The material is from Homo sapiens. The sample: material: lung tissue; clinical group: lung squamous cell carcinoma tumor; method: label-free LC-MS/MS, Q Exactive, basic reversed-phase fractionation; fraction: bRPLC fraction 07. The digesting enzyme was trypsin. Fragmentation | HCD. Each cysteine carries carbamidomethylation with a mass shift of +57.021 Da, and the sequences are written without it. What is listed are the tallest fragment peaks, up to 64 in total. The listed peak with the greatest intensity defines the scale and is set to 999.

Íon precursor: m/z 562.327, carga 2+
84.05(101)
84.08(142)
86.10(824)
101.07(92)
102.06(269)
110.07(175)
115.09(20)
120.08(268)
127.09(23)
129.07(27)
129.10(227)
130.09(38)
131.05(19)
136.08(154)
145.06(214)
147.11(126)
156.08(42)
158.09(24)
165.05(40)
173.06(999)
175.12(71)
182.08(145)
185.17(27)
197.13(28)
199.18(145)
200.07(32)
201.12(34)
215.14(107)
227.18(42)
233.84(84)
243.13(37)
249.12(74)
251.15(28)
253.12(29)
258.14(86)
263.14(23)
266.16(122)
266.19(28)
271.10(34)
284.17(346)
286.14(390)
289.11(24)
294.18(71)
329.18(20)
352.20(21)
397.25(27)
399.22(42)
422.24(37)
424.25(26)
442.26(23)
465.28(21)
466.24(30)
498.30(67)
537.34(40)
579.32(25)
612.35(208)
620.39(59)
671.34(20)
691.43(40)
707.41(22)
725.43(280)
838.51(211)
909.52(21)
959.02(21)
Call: [Carbamyl]-EILINTLHK, probability 99%
PTMs: carbamylation on the N-terminus | Molecular formula: C50H86N14O15 | Intensity explained: 75% | Backbone bonds with an ion: 8 of 8 | Stretches of unproven order: none
Annotated peaks:
84.05: imm(E-H2O)
84.08: imm(K-NH3)
86.10: imm(L/I)
102.06: imm(E)
110.07: imm(H)
129.10: y1-H2O
130.09: y1-NH3
145.06: a1
147.11: y1
173.06: b1
197.13: int TL-H2O
199.18: int IL-CO
215.14: int TL
227.18: int IL
251.15: int LH
258.14: a2
266.16: y2-H2O
284.17: y2
286.14: b2
329.18: int INT
352.20: int TLH
397.25: y3
399.22: b3
442.26: int LINT
498.30: y4
612.35: y5
707.41: y6-H2O
725.43: y6
838.51: y7